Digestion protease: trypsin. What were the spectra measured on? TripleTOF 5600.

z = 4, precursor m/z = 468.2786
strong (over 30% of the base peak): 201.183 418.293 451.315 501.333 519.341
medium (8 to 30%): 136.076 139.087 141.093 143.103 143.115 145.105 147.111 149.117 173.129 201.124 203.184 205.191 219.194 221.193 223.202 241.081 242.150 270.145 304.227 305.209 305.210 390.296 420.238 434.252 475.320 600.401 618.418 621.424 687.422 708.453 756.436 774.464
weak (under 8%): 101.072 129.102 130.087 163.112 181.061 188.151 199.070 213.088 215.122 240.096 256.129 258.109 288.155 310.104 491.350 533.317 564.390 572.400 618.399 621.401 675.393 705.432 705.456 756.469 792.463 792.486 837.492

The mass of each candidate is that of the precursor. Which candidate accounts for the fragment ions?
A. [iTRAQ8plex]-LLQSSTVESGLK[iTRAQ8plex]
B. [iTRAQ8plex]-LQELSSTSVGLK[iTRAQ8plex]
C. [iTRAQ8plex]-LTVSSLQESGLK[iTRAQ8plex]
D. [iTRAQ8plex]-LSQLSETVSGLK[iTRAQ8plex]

(C)

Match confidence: 99%
Interpreted peaks: 101.07 imm Q; 173.13 int TV-CO; 201.12 int TV; 240.10 int QE-H2O; 242.15 int LQ; 258.11 int QE; 270.15 int TVS-H2O; 288.16 int TVS; 305.21 intact tag; 390.30 a1; 418.29 b1; 451.32 y1; 491.35 a2; 501.33 b2-H2O; 519.34 b2; 600.40 b3-H2O; 618.42 b3; 621.42 y3; 687.42 b4-H2O; 705.46 b4; 708.45 y4; 774.46 b5-H2O; 792.49 b5; 837.49 y5